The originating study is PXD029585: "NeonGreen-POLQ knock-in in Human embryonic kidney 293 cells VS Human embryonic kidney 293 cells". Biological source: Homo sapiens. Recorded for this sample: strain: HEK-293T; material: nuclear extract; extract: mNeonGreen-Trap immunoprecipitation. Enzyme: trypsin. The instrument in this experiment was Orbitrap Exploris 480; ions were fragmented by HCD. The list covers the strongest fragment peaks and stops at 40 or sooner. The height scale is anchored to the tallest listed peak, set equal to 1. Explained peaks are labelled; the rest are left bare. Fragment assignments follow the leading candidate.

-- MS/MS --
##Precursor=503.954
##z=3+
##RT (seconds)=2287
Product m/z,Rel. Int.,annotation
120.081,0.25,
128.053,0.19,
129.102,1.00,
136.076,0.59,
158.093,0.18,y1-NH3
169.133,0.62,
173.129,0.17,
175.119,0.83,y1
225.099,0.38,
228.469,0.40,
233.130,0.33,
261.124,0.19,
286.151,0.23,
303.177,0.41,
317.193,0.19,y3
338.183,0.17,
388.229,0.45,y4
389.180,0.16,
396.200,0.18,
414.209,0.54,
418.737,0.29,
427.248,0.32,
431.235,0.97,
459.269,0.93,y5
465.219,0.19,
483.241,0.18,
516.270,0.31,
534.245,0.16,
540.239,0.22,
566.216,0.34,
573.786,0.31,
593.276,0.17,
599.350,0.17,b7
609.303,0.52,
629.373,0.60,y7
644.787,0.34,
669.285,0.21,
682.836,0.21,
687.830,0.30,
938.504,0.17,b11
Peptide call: KGTGIAAQT[Dehydrated]AGIAAAAR
Posterior probability: 35%
Other contenders: nothing close
Measured neutral mass: 1508.840 Da